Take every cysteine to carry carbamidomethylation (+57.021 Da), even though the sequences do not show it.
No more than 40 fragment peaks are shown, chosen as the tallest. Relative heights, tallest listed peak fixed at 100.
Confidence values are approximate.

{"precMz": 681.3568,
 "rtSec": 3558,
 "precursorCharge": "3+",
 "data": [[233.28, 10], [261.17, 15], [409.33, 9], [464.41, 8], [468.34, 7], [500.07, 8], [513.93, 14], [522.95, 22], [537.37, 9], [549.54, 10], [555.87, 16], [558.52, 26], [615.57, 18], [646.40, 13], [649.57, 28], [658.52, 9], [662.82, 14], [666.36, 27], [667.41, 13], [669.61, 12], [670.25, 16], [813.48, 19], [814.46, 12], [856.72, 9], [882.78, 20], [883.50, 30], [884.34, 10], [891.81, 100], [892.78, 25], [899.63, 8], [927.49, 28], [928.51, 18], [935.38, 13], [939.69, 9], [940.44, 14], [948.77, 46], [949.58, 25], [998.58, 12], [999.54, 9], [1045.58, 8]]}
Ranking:
* LFADKAPETAANFEQYVK 0.99
Modified residues: none; Elemental formula: C94H140N22O29; Monoisotopic mass: 2041.0157 Da; Order not shown by the fragments: L1-F2, A3-A6, P7-A10, Y16-V17
Ions assigned: 233.28 (a2); 261.17 (b2); 409.33 (y3); 464.41 (y7^2); 500.07 (y8^2); 513.93 (b10-H2O^2); 522.95 (b10^2); 537.37 (y4); 549.54 (b11-H2O^2); 558.52 (b11^2); 615.57 (b12^2); 646.40 (b6); 666.36 (y5); 667.41 (y5 isotope); 813.48 (y6); 814.46 (y6 isotope); 891.81 (y16^2); 927.49 (y7); 928.51 (y7 isotope); 939.69 (b17-H2O^2); 948.77 (b17^2); 998.58 (y8); 999.54 (y8 isotope)

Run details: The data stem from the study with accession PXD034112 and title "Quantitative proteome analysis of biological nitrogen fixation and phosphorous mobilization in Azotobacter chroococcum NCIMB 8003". Sample conditions: organism: Azotobacter chroococcum; strain: NCIMB 8003; material: cells. The protease here was trypsin. The instrument in this experiment was Orbitrap Fusion; ions were fragmented by CID. The fragment scans are low resolution (about ±0.5 m/z).